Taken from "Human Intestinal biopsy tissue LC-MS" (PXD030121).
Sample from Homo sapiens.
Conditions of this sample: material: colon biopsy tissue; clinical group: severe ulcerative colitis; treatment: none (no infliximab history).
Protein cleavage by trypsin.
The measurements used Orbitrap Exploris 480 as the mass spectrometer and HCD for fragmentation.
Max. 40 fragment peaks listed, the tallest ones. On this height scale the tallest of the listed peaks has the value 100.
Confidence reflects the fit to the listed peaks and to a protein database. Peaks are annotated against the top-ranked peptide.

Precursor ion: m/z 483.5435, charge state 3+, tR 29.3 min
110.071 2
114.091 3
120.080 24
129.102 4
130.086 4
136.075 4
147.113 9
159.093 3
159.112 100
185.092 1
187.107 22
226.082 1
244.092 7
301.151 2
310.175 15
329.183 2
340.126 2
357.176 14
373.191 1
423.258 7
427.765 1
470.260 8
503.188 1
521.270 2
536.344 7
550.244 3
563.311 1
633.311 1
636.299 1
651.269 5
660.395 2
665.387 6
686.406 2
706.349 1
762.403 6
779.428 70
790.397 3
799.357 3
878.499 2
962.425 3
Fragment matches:
y1	147.113
y4	521.270
y5	636.299
y6	799.357
y7	962.425
y8++	550.244
y10++	651.269
y1-H2O	129.102
y1-NH3	130.086
Imm-H	110.071
Imm-F	120.080
Imm-Y	136.075
Imm-W	159.093
Proposed peptides:
1) FSDHYYDTSWK	0.99
Molecular formula: C68H85N15O21 | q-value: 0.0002 | Organism: Homo sapiens | Stretches of unproven order: S2-D3, T8-W10
Likely also present: SVNELIYK, 2+, precursor 483.27. Ions: b2 187.107, b3 301.151, y2 310.175, y3 423.258, y4 536.344, y5 665.387, y6 779.428, y7 878.499